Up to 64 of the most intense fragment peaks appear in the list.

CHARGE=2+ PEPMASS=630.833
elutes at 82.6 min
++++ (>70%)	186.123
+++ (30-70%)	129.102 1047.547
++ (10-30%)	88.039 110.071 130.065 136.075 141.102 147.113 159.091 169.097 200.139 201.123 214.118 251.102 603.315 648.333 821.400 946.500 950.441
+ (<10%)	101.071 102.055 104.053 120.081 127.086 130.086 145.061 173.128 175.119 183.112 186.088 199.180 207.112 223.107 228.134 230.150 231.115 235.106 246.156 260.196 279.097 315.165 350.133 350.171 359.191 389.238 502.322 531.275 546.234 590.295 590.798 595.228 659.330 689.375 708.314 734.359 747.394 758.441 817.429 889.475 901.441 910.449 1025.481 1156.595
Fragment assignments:
y1: 147.113
y2: 260.196
y3: 389.238
y4: 502.322
y6: 758.441
y7: 889.475
y8: 946.500
y9: 1047.547
b2: 214.118
b3: 315.165
y1-H2O: 129.102
y1-NH3: 130.086
a2: 186.123
Q immonium: 101.071
E immonium: 102.055
M immonium: 104.053
Matches:
  NVTGMQQLELK: secure, 99%
Mods: none; Elemental formula: C53H93N15O18S; Bond coverage: 8 of 10; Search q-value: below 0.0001; Stretches of unproven order: N1-V2

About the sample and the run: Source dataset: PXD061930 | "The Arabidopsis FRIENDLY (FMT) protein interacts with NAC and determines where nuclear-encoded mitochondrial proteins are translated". Sampled organism(s): Arabidopsis thaliana. Recorded for this sample: material: seedlings; time: 8 days growth, 6 h biotin labelling; medium: liquid medium; extract: streptavidin-purified biotinylated proteins, on-bead trypsin digest. Digestion was done with trypsin. Instrument: Q Exactive Plus.